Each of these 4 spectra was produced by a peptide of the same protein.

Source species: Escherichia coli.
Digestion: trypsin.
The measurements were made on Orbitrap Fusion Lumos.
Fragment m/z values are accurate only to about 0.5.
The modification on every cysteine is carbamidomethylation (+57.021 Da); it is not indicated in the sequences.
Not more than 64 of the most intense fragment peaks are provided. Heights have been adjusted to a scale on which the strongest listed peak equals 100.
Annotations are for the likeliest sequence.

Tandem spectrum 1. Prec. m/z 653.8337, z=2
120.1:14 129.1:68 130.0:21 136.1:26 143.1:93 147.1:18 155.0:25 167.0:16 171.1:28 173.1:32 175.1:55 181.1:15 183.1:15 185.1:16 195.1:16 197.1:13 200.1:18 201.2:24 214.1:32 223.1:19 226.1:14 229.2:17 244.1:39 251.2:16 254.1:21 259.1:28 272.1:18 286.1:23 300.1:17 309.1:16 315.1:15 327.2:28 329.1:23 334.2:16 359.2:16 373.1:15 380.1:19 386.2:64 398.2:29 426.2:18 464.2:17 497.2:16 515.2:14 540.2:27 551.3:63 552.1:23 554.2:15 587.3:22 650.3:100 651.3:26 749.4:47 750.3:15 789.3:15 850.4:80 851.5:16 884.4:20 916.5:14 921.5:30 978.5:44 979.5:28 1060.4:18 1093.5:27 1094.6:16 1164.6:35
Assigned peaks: 175.1 [y1 +R]; 464.2 [y4 +TST]; 551.3 [y5 +S]; 650.3 [y6 +V]; 749.4 [y7 +V]; 850.4 [y8 +T]; 921.5 [y9 +A]; 978.5 [y10 +G]; 1093.5 [y11 +D]; 1164.6 [y12 +A]; 143.1 [b1 +[+43.0058]-V]; 214.1 [b2 +A]; 329.1 [b3 +D]; 386.2 [b4 +G]; 259.1 [y2-NH3]; 540.2 [b6-H2O]; 916.5 [a10]; 552.1 [y5 isotope]; 651.3 [y6 isotope]; 750.3 [y7 isotope]; 851.5 [y8 isotope]; 979.5 [y10 isotope]; 1094.6 [y11 isotope]
Candidate: [+43.0058]-VADGATVVSTSTR
Posterior probability: 0.90

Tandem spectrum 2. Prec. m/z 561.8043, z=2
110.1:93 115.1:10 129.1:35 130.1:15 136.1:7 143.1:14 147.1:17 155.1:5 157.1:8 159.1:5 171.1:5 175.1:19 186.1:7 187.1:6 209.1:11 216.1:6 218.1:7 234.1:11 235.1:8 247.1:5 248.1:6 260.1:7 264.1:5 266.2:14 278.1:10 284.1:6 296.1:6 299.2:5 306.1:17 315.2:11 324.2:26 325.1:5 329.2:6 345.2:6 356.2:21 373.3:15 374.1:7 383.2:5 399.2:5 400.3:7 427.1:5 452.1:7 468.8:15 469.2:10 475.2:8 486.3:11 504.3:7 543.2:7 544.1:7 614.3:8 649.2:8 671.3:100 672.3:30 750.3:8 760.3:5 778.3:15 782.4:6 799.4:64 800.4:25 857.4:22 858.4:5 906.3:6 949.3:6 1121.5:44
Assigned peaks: 175.1 [y1 +R]; 373.3 [y3 +PT]; 486.3 [y4 +L]; 614.3 [y5 +Q]; 671.3 [y6 +G]; 799.4 [y7 +K]; 400.3 [y7^2]; 468.8 [y8^2 +H]; 504.3 [y9^2 +A]; 324.2 [b3 +DAH]; 452.1 [b4 +K]; 750.3 [b7 +GQL]; 157.1 [y1-H2O]; 356.2 [y3-NH3]; 782.4 [y7-NH3]; 306.1 [b3-H2O]; 159.1 [a2]; 296.1 [a3]; 110.1 [imm H]; 672.3 [y6 isotope]; 800.4 [y7 isotope]
Candidate: DAHKGQLPTR
Posterior probability: 0.99

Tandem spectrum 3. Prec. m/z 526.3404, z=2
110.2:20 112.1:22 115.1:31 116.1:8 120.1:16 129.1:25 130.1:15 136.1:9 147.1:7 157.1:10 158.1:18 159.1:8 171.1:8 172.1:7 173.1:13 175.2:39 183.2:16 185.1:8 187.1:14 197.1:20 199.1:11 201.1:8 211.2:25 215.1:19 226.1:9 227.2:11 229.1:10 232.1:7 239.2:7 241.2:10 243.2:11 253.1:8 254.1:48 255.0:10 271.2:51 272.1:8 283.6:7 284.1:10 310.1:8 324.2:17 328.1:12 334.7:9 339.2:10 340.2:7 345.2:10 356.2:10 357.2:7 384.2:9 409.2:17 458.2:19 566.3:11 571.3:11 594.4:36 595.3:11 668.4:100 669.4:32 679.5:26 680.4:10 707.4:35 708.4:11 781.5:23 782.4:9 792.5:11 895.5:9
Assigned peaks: 175.2 [y1 +R]; 232.1 [y2 +G]; 345.2 [y3 +I]; 458.2 [y4 +I]; 571.3 [y5 +L]; 668.4 [y6 +P]; 334.7 [y6^2]; 781.5 [y7 +I]; 115.1 [b2 +GG]; 271.2 [b3 +R]; 384.2 [b4 +I]; 594.4 [b6 +PL]; 707.4 [b7 +I]; 157.1 [y1-H2O]; 158.1 [y1-NH3]; 215.1 [y2-NH3]; 328.1 [y3-NH3]; 253.1 [b3-H2O]; 254.1 [b3-NH3]; 243.2 [a3]; 356.2 [a4]; 679.5 [a7]; 792.5 [a8]; 595.3 [b6 isotope]; 669.4 [y6 isotope]; 708.4 [b7 isotope]; 782.4 [y7 isotope]
Candidate: GGRIPLIIGR
Posterior probability: 0.99

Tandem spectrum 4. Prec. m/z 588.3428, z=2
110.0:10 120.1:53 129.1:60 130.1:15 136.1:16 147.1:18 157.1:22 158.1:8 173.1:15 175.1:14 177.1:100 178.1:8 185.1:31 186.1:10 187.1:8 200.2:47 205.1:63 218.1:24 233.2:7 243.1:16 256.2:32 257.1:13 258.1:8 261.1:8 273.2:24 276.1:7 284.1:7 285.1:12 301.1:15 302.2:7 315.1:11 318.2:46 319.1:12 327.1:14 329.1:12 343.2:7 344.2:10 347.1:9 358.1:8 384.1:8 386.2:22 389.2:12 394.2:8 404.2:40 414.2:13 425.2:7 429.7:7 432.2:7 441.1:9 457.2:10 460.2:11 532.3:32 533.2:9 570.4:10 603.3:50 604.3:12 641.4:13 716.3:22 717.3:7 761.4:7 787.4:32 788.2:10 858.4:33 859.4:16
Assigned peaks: 147.1 [y1 +K]; 218.1 [y2 +A]; 347.1 [y3 +E]; 404.2 [y4 +G]; 532.3 [y5 +K]; 603.3 [y6 +A]; 716.3 [y7 +I]; 787.4 [y8 +A]; 394.2 [y8^2]; 858.4 [y9 +A]; 429.7 [y9^2]; 205.1 [b2 +GF]; 318.2 [b3 +L]; 389.2 [b4 +A]; 460.2 [b5 +A]; 129.1 [y1-H2O]; 200.2 [y2-H2O]; 329.1 [y3-H2O]; 386.2 [y4-H2O]; 177.1 [a2]; 432.2 [a5]; 120.1 [imm F]; 533.2 [y5 isotope]; 604.3 [y6 isotope]; 717.3 [y7 isotope]; 788.2 [y8 isotope]; 859.4 [y9 isotope]
Candidate: GFLAAIAKGEAK
Posterior probability: 0.99

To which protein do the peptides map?
Aconitate hydratase B (acnB, P36683).

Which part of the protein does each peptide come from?
GFLAAIAKGEAK (66-77), GGRIPLIIGR (342-351), DAHKGQLPTR (725-734), VADGATVVSTSTR (779-791).

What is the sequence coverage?
The peptides include 45 of the 865 residues of the protein (5%).